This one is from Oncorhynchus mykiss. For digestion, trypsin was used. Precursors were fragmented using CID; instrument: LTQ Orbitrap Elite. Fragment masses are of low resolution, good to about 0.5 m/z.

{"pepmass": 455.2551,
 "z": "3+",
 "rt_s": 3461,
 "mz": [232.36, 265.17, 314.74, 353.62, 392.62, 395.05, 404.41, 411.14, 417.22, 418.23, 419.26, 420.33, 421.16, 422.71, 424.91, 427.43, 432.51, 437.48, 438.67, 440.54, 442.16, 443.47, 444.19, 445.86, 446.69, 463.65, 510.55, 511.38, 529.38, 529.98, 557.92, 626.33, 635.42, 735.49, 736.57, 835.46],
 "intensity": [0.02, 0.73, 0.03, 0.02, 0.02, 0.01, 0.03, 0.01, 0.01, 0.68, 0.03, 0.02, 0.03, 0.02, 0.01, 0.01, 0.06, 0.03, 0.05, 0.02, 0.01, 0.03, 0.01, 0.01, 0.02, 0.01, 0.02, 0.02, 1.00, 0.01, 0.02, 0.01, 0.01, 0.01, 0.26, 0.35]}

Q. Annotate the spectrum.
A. [(432.51, "y4"), (529.38, "y5"), (265.17, "y5++"), (314.74, "y6++"), (437.48, "b3"), (736.57, "b6"), (835.46, "b7"), (418.23, "b7++"), (511.38, "y5-H2O")]

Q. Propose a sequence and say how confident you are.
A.
- HWILDAVPSIGR (99%)

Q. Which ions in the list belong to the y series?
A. y4, y5 and y6.

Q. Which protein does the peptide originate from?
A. Phosvitin (A0A8K9UXD9), residues 356 to 367 (not unique: other genes encoding it, 8).

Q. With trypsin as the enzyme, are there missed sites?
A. The peptide contains none.

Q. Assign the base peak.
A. The peak at m/z 529.38 belongs to y5, i.e. the last 5 residues (PSIGR), charge 1+.